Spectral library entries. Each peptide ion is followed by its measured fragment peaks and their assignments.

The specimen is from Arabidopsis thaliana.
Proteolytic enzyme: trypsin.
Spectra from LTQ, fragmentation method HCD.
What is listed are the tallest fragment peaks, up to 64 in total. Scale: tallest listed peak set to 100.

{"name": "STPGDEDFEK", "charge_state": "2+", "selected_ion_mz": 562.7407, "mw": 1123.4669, "mz": [101.071,102.056,110.072,115.087,116.071,120.081,129.102,130.086,133.043,136.076,143.082,147.113,155.082,158.092,161.092,169.134,171.076,175.119,183.076,189.087,197.128,200.103,201.123,228.134,229.117,232.140,240.098,240.134,257.159,258.145,270.109,272.123,272.171,289.162,316.096,326.171,333.177,346.209,360.194,399.149,423.221,455.214,468.701,483.251,492.256,499.305,514.177,519.289,522.764,529.299,533.304,545.298,554.764,640.416,641.405,658.342,769.369,782.319,787.383,839.340,886.451,923.444,936.391,983.504], "rel_int": [4.6,3.4,6.8,11.7,13.6,4.9,20.2,9.7,3.1,10.7,22.5,23.6,4.1,2.8,17.5,52.1,3.3,16.3,5.6,13.7,33.5,7.3,6.9,2.7,3.9,10.5,3.3,5.7,3.0,4.1,2.9,2.8,7.2,9.1,4.4,7.3,7.3,2.9,2.9,2.9,4.7,6.4,49.1,3.2,100.0,12.3,6.0,3.2,5.7,19.0,3.8,4.7,6.5,9.3,3.4,8.7,5.4,4.1,47.9,12.8,19.1,3.5,12.8,11.3], "annotation": ["","immonium E","","","","immonium F","y1-H2O","y1-NH3","","","","y1","","","a2","","b2-H2O","","","b2","","","","","","","","","","a3","int PGD","","","","","","","","","int PGDE","y3","","y8^2+","","","","int PGDED","","","","","","","","","","","y6","","y7","","","y8",""]}
ID confidence: 99%